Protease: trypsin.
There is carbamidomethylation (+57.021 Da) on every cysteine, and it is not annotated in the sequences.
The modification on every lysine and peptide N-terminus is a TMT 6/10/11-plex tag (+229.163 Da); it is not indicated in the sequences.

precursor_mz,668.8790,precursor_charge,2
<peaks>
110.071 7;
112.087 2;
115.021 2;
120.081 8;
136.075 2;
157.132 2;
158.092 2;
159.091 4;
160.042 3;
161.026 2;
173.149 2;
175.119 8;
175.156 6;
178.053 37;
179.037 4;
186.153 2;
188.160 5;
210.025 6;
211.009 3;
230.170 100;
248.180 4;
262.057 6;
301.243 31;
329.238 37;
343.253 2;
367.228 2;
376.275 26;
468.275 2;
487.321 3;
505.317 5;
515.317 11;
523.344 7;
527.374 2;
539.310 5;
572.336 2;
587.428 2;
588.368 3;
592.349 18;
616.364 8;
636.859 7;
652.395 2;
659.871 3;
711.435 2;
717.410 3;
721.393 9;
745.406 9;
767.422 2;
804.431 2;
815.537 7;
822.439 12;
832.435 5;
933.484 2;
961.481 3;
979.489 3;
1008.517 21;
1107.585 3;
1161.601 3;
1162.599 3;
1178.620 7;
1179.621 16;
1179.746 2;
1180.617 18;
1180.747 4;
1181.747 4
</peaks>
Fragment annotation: 376.275 (y1 +K) | 505.317 (y2 +E) | 592.349 (y3 +S) | 721.393 (y4 +E) | 822.439 (y5 +T) | 1008.517 (y6 +W) | 329.238 (b1 +V) | 515.317 (b2 +W) | 616.364 (b3 +T) | 745.406 (b4 +E) | 832.435 (b5 +S) | 961.481 (b6 +E) | 804.431 (y5-H2O) | 301.243 (a1) | 487.321 (a2) | 588.368 (a3) | 717.410 (a4) | 933.484 (a6) | 659.871 (p-H2O^2) | 159.091 (imm. W) | 230.170 (tag ion)
Top candidate: VWTESEK (0.99)
Cleavages seen: 6 of 6; Order taken from the database: none